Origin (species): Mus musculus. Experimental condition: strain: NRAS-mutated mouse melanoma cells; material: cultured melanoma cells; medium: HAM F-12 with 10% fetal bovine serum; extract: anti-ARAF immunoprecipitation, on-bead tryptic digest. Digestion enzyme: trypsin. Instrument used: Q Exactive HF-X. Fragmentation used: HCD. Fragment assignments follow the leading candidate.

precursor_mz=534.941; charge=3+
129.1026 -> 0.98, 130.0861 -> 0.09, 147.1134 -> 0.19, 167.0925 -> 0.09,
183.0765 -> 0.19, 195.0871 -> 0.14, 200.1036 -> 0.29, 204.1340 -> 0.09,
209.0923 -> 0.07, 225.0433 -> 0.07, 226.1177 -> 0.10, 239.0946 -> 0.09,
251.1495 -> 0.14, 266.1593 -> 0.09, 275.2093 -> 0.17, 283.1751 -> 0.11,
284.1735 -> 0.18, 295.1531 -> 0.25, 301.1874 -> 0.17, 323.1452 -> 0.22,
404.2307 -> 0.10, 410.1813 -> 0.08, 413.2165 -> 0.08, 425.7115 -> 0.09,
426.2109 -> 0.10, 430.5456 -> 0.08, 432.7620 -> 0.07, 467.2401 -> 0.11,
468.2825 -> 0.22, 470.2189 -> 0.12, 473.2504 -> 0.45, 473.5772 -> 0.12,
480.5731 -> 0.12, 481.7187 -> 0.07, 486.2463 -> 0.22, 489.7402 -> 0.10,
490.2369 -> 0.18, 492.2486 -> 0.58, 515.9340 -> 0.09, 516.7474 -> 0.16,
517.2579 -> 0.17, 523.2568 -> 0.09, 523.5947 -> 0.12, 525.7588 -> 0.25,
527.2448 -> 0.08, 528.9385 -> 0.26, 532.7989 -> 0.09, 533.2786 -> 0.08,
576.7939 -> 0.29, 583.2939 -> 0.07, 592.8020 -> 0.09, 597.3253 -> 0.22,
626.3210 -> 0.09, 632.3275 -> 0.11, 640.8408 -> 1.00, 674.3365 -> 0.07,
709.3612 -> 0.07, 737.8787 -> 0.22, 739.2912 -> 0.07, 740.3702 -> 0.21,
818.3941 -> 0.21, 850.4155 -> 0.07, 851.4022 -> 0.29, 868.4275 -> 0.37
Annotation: 640.8408 -> y11²⁺, 129.1026 -> y1-H2O, 473.2504 -> y12³⁺, 528.9385 -> precursor-H2O³⁺, 295.1531 -> a4, 323.1452 -> b4, 737.8787 -> y13²⁺, 468.2825 -> y8²⁺, 597.3253 -> y10²⁺, 147.1134 -> y1, 632.3275 -> y11-NH3²⁺, 515.9340 -> y14³⁺, 532.7989 -> y9²⁺, 130.0861 -> y1-NH3, 410.1813 -> b5, 709.3612 -> y12²⁺, 432.7620 -> y7²⁺, 739.2912 -> b8
Proposed peptide: GAGHSEEAPPRPNRK, 99%
Molecular formula: C66H107N25O22
Calculated monoisotopic mass: 1601.8023 Da
Explained intensity: 41%
Bond coverage: 9 of 14
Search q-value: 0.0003
Order taken from the database: P9-R14